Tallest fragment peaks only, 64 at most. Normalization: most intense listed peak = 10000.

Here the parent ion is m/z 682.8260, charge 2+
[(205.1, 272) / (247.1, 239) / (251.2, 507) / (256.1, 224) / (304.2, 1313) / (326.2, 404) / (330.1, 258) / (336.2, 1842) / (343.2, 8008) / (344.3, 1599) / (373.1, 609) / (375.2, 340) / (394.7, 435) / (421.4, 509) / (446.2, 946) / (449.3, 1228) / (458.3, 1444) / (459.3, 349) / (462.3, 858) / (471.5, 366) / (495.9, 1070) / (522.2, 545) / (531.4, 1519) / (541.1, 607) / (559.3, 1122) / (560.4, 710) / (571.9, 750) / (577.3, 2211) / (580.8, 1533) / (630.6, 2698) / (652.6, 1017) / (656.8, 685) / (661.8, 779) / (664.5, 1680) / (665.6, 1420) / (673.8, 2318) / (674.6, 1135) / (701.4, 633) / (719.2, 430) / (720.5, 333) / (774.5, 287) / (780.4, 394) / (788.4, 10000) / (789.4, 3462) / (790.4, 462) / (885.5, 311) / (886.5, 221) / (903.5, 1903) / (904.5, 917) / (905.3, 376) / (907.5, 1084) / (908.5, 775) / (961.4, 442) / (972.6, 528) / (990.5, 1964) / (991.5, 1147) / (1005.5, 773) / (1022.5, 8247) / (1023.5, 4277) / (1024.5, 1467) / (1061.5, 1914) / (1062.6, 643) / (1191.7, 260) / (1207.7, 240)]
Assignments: y3 at 343.2, y4 at 458.3, y6 at 701.4, y7 at 788.4, y7++ at 394.7, y8 at 903.5, y9 at 990.5, y9++ at 495.9, y10 at 1061.5, y10++ at 531.4, y11++ at 580.8, b2 at 205.1, b3 at 304.2, b4 at 375.2, b5 at 462.3, b6 at 577.3, b7 at 664.5, b9 at 907.5, b10 at 1022.5, y3-NH3 at 326.2, y8-H2O at 885.5, y9-H2O at 972.6, b6-H2O at 559.3, b8-H2O at 774.5, b10-NH3 at 1005.5, precursor-H2O++ at 673.8, y4 isotope at 459.3, y7 isotope at 789.4, y8 isotope at 904.5, b9 isotope at 908.5, y9 isotope at 991.5, b10 isotope at 1023.5, y10 isotope at 1062.6
Sequence: GFVASN(deam)SKDDPAR
Conf.: very high
Elemental formula: C57H89N17O22; Calculated monoisotopic mass: 1363.6368 Da; Precursor mass error: +0.5 ppm; Intensity explained: 73%; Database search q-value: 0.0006; Residues the ladder does not order: G1-F2, K8-D9, P11-R13

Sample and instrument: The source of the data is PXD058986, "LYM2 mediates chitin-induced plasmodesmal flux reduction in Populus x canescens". The sample was sourced from Populus tremula x Populus alba. Sample details: strain: INRA 717-1B4; material: leaf; extract: chitin bead affinity pull-down, SDS-PAGE gel slice in-gel tryptic digest. The digest was prepared with trypsin. The peptides were measured on LTQ Orbitrap Velos. The fragment scans are low resolution (about ±0.5 m/z).